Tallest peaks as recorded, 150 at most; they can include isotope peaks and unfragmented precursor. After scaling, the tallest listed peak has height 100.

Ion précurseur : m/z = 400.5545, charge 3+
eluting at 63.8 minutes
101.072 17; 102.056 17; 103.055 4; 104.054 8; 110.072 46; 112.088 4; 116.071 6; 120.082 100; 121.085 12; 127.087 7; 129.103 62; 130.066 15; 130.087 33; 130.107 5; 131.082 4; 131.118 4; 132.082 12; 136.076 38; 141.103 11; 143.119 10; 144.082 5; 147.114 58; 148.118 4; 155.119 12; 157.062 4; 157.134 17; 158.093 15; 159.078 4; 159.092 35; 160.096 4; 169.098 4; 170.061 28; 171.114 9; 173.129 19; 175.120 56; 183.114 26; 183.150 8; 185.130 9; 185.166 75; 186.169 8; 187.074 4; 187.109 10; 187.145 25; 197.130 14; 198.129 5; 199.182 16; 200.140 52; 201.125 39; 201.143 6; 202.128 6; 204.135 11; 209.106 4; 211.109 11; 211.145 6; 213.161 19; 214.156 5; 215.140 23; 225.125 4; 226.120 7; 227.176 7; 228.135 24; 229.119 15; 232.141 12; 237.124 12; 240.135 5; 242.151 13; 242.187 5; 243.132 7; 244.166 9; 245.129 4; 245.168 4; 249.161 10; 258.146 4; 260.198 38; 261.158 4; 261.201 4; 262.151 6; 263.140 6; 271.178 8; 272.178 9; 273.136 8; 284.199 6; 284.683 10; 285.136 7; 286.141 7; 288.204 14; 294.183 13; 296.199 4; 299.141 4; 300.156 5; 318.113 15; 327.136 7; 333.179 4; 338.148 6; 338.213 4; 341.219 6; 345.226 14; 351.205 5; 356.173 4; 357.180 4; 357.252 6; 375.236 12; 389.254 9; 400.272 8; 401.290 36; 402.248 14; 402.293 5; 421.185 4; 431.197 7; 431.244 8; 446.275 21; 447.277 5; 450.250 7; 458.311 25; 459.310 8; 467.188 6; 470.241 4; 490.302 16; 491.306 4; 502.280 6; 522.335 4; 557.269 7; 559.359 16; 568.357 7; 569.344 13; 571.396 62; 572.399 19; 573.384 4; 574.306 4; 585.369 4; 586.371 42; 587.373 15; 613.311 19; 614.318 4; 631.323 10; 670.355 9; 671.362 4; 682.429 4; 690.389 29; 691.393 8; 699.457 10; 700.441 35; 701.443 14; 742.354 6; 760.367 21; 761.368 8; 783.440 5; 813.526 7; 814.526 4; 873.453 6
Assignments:
imm(F): 120.082
a2: 185.166
y1-H2O: 129.103
y1: 147.114
imm(H): 110.072
y1-NH3: 130.087
y6: 760.367
b2: 213.161
y5-H2O: 613.311
imm(E): 102.056
y2: 294.183
imm(F) isotope: 121.085
y5: 631.323
a2 isotope: 186.169
y6 isotope: 761.368
y3: 431.244
y4-NH3 2+: 243.132
y6-H2O: 742.354
internal LNI: 341.219
y4: 502.280
internal EEAH: 467.188
y7: 873.453
internal EAH: 338.148
y1-H2O isotope: 130.107
internal AHF: 356.173
y5-H2O isotope: 614.318
y1 isotope: 148.118
internal NIE: 357.180
Peptide: VLNIEEAHFK, firm, 99%
PTMs: none | Formula: C55H86N14O16 | Explained intensity: 28% | Bond coverage: 8 of 9 | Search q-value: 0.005 | Taxon: Candida albicans

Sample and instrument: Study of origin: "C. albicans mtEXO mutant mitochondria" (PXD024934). Organism: Candida albicans. The sample: material: isolated mitochondria; extract: FASP trypsin digest. Digested with trypsin. MS2 spectra: HCD, acquired on LTQ Orbitrap Elite.